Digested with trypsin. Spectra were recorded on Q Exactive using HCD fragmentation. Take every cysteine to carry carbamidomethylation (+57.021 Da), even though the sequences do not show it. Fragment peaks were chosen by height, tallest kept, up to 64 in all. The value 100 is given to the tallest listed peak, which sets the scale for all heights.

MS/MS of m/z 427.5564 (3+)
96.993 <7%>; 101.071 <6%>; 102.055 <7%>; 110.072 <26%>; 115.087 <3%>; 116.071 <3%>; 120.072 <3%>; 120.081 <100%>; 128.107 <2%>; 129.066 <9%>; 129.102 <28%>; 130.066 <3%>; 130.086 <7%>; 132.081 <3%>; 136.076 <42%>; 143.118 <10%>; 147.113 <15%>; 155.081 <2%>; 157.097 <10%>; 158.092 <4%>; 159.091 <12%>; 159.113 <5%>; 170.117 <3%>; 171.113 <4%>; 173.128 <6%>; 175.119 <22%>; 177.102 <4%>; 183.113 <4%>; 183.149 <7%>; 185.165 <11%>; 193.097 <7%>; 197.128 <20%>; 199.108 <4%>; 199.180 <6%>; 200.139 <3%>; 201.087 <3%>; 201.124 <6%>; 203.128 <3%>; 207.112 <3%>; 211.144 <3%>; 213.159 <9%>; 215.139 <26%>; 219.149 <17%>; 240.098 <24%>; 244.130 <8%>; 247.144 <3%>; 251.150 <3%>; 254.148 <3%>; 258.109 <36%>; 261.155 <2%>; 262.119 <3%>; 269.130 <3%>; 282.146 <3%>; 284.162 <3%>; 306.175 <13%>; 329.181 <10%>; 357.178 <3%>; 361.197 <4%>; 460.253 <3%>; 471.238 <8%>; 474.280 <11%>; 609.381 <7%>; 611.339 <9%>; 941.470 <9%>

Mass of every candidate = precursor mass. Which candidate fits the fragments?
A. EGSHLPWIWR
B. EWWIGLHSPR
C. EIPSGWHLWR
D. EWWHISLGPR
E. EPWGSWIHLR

Option C.

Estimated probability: 0.99
Peak assignments: 102.055 (a1), 110.072 (imm(H)), 158.092 (y1-17), 159.091 (imm(W)), 175.119 (y1), 215.139 (a2), 306.175 (y4^2), 361.197 (y2), 471.238 (y7^2), 474.280 (y3), 611.339 (y4), 941.470 (y7)